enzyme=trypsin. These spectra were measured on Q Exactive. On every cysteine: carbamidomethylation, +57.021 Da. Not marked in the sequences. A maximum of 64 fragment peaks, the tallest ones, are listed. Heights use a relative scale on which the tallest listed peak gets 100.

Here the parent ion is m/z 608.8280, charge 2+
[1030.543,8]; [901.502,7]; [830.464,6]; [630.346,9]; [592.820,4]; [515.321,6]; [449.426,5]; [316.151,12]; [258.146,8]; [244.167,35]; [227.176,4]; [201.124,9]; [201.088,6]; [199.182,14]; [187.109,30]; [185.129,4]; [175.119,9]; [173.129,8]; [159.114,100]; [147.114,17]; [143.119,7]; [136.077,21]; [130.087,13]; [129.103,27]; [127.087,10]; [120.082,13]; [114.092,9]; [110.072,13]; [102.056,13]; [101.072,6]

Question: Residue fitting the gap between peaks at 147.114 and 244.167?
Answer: The gap comes to 97.053. The residue that fits is proline (P), residue mass 97.053.

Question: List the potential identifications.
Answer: SVEASLDASLPK
Assignment confidence: firm

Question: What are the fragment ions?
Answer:
147.114 → y1 +K
244.167 → y2 +P
515.321 → y5 +ASL
630.346 → y6 +D
830.464 → y8 +SL
901.502 → y9 +A
1030.543 → y10 +E
187.109 → b2 +SV
316.151 → b3 +E
129.103 → y1-H2O
130.087 → y1-NH3
159.114 → a2
173.129 → SL-CO internal
201.088 → EA internal
201.124 → SL internal
102.056 → imm(E)

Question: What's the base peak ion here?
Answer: The peak at m/z 159.114 is a2: the first 2 residues (SV), charge 1+, minus CO.

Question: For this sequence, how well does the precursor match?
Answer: Calc. m/z 608.8246, error +5.6 ppm.

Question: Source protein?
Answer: AHNAK nucleoprotein 2 (A0A5F5PN84), residues 185 to 196 (other genes whose proteins hold it: 9).

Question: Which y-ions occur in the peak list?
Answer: y1, y2, y5, y6, y8, y9 and y10.